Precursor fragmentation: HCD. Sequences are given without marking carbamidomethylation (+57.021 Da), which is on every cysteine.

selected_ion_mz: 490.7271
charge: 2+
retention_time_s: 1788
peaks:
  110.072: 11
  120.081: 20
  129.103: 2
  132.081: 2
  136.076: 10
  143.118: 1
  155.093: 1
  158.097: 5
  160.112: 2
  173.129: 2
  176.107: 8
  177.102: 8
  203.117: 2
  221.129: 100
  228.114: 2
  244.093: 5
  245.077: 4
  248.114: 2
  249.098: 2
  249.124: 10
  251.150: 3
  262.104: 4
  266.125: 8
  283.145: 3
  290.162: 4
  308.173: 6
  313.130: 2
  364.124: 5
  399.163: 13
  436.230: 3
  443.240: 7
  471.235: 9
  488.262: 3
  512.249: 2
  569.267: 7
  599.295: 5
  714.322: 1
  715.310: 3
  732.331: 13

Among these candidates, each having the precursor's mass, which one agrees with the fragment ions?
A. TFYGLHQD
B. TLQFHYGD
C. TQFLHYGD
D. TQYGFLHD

Option A. Looking at matched b and y ions, we get 6 for A, 0 for B, 0 for C and 0 for D.

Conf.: firm, 99%
Explained peaks: imm(H) = 110.072 | imm(F) = 120.081 | imm(Y) = 136.076 | a2 = 221.129 | y2-18 = 244.093 | y2-17 = 245.077 | y4-17(2+) = 248.114 | b2 = 249.124 | int(LH) = 251.150 | y2 = 262.104 | int(HQ) = 266.125 | int(GLH) = 308.173 | y3 = 399.163 | int(GLHQ) = 436.230 | int(YGLH) = 471.235 | y4 = 512.249 | y5 = 569.267 | y6-18 = 714.322 | y6-17 = 715.310 | y6 = 732.331